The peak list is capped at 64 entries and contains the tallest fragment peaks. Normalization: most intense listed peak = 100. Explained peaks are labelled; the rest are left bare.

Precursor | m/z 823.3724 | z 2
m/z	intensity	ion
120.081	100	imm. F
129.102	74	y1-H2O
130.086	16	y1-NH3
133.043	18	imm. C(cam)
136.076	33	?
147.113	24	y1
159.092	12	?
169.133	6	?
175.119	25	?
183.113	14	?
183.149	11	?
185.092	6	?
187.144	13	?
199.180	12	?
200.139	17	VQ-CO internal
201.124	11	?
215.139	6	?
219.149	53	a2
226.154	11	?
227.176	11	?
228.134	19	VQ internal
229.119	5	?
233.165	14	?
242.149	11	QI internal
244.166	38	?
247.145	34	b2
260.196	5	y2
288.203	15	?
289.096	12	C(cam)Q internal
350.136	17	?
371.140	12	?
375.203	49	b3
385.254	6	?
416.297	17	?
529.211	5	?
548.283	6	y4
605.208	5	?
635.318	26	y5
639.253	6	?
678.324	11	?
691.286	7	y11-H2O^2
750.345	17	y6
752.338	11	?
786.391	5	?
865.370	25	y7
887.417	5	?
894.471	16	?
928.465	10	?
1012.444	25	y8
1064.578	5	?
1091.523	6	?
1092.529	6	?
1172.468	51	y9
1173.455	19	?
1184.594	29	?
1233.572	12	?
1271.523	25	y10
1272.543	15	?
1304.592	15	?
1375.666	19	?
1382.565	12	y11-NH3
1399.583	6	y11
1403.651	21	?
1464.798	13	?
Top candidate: FVQVC(cam)FDDSC(cam)QIK
Conf.: almost certain, 99%
Molecular formula: C71H108N18O23S2
Calculated monoisotopic mass: 1644.7276 Da
Precursor mass error: +1.6 ppm
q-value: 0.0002
Source protein: Uncharacterized protein (DPMN_102110, A0A9D4LJX8)
Position in protein: 129-141

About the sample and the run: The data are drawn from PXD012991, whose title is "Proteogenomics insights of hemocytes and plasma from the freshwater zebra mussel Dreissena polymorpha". Derived from Dreissena polymorpha. Proteogenomic study of zebra mussel hemolymph combining RNA-seq-derived protein databases with shotgun proteomics to discover immune proteins in hemocytes and plasma. Four hemolymph-derived protein samples were analysed. Digestion: trypsin. These spectra were measured on Q Exactive.